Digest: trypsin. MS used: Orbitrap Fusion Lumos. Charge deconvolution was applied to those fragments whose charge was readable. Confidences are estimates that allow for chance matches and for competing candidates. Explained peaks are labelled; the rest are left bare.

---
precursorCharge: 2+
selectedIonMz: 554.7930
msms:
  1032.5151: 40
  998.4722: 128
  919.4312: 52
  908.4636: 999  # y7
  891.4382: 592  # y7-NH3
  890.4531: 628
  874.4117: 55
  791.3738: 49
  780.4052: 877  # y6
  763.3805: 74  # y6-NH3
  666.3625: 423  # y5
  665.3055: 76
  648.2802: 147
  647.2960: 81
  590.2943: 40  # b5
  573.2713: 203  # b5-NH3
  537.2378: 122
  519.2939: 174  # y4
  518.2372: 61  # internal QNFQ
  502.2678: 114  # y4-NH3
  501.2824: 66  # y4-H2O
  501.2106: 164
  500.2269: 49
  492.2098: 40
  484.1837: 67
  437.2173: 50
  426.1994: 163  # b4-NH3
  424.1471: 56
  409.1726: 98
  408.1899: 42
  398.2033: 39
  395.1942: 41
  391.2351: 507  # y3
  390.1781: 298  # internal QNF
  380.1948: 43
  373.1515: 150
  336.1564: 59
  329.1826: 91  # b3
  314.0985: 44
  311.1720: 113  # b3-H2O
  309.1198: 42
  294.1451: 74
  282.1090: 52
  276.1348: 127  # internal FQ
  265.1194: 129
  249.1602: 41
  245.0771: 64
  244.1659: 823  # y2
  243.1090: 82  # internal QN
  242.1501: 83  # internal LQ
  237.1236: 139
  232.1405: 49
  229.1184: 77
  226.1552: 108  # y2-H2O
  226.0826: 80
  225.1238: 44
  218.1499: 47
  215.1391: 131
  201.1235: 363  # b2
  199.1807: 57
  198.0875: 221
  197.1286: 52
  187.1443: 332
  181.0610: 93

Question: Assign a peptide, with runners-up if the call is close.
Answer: SLQNFQFPK, confident